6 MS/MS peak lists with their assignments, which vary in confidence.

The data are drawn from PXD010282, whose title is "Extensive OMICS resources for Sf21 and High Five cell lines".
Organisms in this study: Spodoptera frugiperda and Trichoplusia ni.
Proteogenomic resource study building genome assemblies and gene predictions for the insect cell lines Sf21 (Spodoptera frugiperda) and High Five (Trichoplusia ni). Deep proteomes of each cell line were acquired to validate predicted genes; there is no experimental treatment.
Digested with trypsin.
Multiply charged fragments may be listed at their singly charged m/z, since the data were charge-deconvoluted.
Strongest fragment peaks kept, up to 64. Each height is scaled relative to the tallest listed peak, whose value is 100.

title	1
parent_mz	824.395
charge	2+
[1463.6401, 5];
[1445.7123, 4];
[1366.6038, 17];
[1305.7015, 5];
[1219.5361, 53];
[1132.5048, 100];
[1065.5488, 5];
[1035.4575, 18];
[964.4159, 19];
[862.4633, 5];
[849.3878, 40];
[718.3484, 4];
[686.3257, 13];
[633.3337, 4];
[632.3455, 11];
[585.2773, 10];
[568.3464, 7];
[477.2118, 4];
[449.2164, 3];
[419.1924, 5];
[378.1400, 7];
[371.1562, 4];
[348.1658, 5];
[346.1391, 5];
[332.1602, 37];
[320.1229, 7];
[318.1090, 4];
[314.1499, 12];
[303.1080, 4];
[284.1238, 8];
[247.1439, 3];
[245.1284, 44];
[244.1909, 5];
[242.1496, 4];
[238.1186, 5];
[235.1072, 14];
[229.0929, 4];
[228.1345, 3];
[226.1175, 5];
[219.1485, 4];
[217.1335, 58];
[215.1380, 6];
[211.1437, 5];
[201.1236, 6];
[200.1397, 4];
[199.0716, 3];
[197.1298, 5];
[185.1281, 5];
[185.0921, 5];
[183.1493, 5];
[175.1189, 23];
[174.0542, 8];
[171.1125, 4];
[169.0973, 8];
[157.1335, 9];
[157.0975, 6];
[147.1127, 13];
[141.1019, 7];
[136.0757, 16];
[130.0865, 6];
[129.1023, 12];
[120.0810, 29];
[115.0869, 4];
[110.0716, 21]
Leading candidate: LAPFSPADYTGYW[+3.9949]R
Confidence: 0.90
Marked peaks:
imm F 120.0810
imm Y 136.0757
internal AP-CO 141.1019
internal SP-CO 157.0975
a2 157.1335
internal AP 169.0973
y1 175.1189
internal SP 185.0921
b2 185.1281
internal PF-CO 217.1335
internal FS 235.1072
internal PF 245.1284
internal PAD 284.1238
internal PFS-H2O 314.1499
internal PFS 332.1602
y2-NH3 348.1658
internal SPAD 371.1562
y4 585.2773
y5 686.3257
y6 849.3878
y7 964.4159
y8 1035.4575
y9 1132.5048
y10 1219.5361
y11 1366.6038

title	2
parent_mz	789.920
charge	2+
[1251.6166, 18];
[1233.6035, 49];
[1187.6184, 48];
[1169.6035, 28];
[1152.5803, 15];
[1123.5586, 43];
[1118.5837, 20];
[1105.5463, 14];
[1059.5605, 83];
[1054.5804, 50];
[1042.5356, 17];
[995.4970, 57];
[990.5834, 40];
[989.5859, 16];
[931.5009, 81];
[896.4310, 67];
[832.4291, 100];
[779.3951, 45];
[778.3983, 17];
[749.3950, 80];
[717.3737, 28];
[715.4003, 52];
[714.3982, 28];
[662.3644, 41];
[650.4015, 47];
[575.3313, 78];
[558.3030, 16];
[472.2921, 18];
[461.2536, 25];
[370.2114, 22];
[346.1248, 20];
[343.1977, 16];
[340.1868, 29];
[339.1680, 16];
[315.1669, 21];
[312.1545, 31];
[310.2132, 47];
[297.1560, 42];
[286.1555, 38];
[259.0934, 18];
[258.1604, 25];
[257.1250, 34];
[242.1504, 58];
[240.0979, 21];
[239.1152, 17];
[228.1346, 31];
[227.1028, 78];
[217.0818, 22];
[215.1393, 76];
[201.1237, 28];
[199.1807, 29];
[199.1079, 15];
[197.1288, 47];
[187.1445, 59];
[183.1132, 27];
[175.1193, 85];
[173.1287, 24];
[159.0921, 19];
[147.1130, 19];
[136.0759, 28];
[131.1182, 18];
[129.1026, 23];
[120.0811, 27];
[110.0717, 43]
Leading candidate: LTIQQVM[+15.9949]SSPW[+3.9949]IR
Confidence: 0.85
Marked peaks:
imm W 159.0921
y1 175.1193
a2 187.1445
b2-H2O 197.1288
b2 215.1393
b3-H2O 310.2132
internal TIQ 343.1977
internal IQQ 370.2114
y3-NH3 461.2536
y4-NH3 558.3030
y4 575.3313
y5 662.3644
y6 749.3950
y7-CH4SO 832.4291
y7 896.4310
y8-CH4SO 931.5009
y8 995.4970
y9-CH4SO 1059.5605
y9-H2O 1105.5463
y9 1123.5586
y10-CH4SO 1187.6184
y10-H2O 1233.6035
y10 1251.6166

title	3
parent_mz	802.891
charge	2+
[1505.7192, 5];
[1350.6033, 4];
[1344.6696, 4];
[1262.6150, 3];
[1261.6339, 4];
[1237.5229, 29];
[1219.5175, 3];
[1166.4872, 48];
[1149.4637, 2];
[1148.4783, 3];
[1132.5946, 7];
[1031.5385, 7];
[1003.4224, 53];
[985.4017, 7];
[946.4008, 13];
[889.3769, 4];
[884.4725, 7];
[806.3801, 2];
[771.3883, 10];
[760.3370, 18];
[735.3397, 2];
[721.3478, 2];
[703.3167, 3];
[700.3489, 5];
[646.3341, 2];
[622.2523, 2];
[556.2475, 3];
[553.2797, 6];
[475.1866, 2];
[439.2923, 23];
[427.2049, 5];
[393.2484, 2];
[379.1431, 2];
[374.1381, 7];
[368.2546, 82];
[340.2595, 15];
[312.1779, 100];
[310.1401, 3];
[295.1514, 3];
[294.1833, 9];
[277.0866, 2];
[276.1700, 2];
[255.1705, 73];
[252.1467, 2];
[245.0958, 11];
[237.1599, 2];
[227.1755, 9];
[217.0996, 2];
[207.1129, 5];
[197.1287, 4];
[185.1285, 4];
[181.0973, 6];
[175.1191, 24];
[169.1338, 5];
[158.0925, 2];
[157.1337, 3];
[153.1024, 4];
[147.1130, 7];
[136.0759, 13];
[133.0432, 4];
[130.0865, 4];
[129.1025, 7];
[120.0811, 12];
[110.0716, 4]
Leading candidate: [+27.9949]-LLLAYGGEGFEDHR
Confidence: 0.90
Marked peaks:
imm H 110.0716
imm F 120.0811
imm Y 136.0759
internal LA-CO 157.1337
y1-NH3 158.0925
y1 175.1191
internal LA 185.1285
a2 227.1755
b2-H2O 237.1599
b2 255.1705
y2-NH3 295.1514
y2 312.1779
a3 340.2595
b3 368.2546
y3 427.2049
b4 439.2923
y4 556.2475
y5 703.3167
y6 760.3370
y7 889.3769
y8 946.4008
y9 1003.4224
y10-H2O 1148.4783
y10-NH3 1149.4637
y10 1166.4872
y11-H2O 1219.5175
y11 1237.5229
y12 1350.6033

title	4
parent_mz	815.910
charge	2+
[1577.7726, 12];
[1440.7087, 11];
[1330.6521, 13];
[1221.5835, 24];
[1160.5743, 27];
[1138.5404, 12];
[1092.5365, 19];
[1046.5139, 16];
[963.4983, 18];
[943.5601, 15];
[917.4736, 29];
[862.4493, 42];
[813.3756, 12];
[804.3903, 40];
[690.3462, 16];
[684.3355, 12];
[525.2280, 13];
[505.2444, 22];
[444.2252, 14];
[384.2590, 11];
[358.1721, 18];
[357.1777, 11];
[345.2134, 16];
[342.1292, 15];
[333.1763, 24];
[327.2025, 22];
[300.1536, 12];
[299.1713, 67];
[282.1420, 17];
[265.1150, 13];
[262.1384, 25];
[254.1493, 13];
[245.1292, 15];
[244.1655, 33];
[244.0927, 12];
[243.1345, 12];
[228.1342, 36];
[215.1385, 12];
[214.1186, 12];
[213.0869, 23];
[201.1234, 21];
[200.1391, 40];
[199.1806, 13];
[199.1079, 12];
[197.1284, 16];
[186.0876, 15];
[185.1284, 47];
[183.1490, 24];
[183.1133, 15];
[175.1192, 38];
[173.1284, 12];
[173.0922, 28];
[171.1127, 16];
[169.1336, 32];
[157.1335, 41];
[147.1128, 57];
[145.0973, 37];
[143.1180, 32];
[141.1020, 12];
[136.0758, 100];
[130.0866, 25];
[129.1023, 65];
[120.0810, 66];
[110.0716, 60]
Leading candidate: TAQGLNELNN[-17.0265]FLADK
Confidence: 0.65
Other possibilities: TAQGLNELN[-17.0265]NFLADK - 0.05
Marked peaks (first sequence):
imm F 120.0810
y1-H2O 129.1023
y1-NH3 130.0866
a2 145.0973
y1 147.1128
b2 173.0922
y2 262.1384
internal QGL 299.1713
internal LAD 300.1536
y3 333.1763
internal LNE 357.1777
b4 358.1721
y6 690.3462
y7 804.3903
y8 917.4736
y9 1046.5139
y12 1330.6521
y13-H2O 1440.7087

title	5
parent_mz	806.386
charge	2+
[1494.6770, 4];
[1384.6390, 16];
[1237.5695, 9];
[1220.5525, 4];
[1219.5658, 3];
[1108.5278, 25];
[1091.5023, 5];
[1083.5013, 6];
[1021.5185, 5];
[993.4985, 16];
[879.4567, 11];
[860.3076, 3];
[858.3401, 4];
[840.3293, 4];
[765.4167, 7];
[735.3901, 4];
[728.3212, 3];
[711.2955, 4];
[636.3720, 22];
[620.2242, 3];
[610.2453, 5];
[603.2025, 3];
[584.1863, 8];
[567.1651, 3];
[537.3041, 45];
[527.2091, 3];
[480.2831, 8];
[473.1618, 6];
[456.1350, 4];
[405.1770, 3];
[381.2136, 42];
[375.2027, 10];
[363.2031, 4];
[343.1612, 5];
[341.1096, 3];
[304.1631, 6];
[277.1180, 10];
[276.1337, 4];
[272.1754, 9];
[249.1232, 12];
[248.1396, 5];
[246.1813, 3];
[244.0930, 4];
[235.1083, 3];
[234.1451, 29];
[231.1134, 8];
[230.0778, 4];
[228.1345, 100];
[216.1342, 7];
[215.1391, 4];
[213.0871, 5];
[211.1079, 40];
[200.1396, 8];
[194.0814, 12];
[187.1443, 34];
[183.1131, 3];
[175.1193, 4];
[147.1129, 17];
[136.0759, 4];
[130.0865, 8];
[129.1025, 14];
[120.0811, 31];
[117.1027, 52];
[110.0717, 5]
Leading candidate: VQFEN[+0.9840]NNEVGVFSK
Confidence: 0.98
Marked peaks:
imm F 120.0811
y1-H2O 129.1025
y1-NH3 130.0865
y1 147.1129
a2 200.1396
b2-NH3 211.1079
y2-H2O 216.1342
b2 228.1345
internal N[+0.9840]N 230.0778
y2 234.1451
internal FS 235.1083
internal NE 244.0930
internal QF-CO 248.1396
internal FE-CO 249.1232
internal QF 276.1337
internal FE 277.1180
internal GVF 304.1631
internal NEV 343.1612
y3-H2O 363.2031
b3 375.2027
y3 381.2136
internal QFE 405.1770
internal EN[+0.9840]NN 473.1618
y4 480.2831
y5 537.3041
y6 636.3720
y7 765.4167
y8 879.4567
y9 993.4985
y10-NH3 1091.5023
y10 1108.5278
y11-H2O 1219.5658
y11-NH3 1220.5525
y11 1237.5695
y12 1384.6390
y13-H2O 1494.6770

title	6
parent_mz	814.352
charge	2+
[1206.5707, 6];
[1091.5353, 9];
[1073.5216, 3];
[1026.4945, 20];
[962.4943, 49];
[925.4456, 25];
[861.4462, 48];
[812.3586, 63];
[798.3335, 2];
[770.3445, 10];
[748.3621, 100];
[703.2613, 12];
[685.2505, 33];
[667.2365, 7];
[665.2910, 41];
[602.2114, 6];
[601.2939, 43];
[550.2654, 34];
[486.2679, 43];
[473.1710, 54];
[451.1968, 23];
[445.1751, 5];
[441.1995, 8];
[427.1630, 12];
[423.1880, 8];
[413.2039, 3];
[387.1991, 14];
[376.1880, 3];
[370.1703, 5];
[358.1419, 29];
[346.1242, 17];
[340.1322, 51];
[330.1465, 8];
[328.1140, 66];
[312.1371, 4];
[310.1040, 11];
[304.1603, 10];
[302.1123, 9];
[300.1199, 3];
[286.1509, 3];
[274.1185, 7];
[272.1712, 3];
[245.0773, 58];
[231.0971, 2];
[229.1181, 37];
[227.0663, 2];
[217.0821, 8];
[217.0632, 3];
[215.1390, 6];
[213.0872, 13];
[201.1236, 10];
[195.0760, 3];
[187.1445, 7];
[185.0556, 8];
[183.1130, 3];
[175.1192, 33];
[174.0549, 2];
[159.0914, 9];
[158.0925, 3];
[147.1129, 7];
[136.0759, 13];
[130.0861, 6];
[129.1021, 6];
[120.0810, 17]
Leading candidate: C[+39.9949]TLDETLFDVM[+15.9949]ER
Confidence: 0.70
Marked peaks:
imm F 120.0810
y1-NH3 158.0925
y1 175.1192
internal TL-CO 187.1445
internal LD-CO 201.1236
internal ET-H2O 213.0872
internal TL 215.1390
a2 217.0632
internal DE-CO 217.0821
internal DE-H2O 227.0663
internal LD 229.1181
internal ET 231.0971
internal DE 245.0773
y2-H2O 286.1509
y2 304.1603
internal DET-H2O 328.1140
a3 330.1465
b3-H2O 340.1322
internal DET 346.1242
b3 358.1419
internal LFD 376.1880
y3-CH4SO 387.1991
a4 445.1751
y3 451.1968
b4 473.1710
y4-CH4SO 486.2679
y4 550.2654
y5-CH4SO 601.2939
b5 602.2114
y5 665.2910
b6-H2O 685.2505
b6 703.2613
y6-CH4SO 748.3621
b7-H2O 798.3335
y6 812.3586
y7-CH4SO 861.4462
y7 925.4456
y8-CH4SO 962.4943
y8 1026.4945
y9-CH4SO 1091.5353
y10-CH4SO 1206.5707